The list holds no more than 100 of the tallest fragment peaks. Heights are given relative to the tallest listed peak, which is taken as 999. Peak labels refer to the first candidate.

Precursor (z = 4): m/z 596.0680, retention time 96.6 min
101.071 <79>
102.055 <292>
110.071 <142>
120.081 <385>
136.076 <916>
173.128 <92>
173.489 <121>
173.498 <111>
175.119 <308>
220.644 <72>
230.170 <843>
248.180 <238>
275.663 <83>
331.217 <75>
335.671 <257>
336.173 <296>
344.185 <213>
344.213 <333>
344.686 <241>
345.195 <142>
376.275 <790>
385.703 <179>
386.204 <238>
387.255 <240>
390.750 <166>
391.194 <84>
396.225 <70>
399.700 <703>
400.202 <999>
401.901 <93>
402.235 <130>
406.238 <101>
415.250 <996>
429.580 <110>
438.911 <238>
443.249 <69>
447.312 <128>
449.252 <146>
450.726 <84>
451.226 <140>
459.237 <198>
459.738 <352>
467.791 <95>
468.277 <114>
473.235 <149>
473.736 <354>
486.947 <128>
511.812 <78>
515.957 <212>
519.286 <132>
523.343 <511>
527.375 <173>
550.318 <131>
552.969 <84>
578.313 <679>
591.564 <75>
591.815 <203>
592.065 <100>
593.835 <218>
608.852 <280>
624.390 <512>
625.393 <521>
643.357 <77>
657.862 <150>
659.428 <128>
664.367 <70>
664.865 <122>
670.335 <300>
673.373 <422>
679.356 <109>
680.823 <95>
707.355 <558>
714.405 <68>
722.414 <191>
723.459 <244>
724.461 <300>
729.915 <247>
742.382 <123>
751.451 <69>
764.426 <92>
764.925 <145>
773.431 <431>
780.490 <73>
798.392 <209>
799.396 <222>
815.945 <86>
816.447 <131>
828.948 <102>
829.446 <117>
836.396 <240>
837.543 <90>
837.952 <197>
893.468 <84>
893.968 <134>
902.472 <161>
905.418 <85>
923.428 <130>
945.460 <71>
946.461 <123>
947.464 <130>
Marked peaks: 102.055 is E immonium | 110.071 is H immonium | 120.081 is F immonium | 136.076 is Y immonium | 175.119 is y1 | 230.170 is tag ion | 344.213 is b1 | 387.255 is a2 | 390.750 is y4++ | 406.238 is y7+++ | 415.250 is b2 | 449.252 is y8+++ | 486.947 is y9+++ | 511.812 is y6++ | 515.957 is y10+++ | 550.318 is a3 | 578.313 is b3 | 591.564 is parent-H2O++++ | 591.815 is parent-NH3++++ | 592.065 is parent-NH3++++ iso1 | 608.852 is y7++ | 664.367 is y8-H2O++ | 664.865 is y8-NH3++ | 673.373 is y8++ | 679.356 is a4 | 707.355 is b4 | 729.915 is y9++ | 764.426 is y10-H2O++ | 764.925 is y10-NH3++ | 773.431 is y10++ | 780.490 is y4 | 828.948 is y11-H2O++ | 829.446 is y11-NH3++ | 836.396 is b5 | 837.952 is y11++ | 893.468 is y12-H2O++ | 893.968 is y12-NH3++ | 902.472 is y12++ | 905.418 is b6-H2O | 923.428 is b6
Plausible peptides: {"(+229.16)-NAYEESLEH(+57.02)LETFK(+229.16)R": "90%"}
Theoretical neutral mass: 2380.2429 Da; Intensity explained: 46%; Bonds covered: 11 of 14; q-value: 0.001

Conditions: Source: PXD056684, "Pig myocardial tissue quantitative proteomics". Species of origin: Sus scrofa domesticus. Recorded for this sample: strain: Large White; material: myocardial tissue. The enzyme used for digestion was trypsin. Acquired on Orbitrap Fusion with HCD.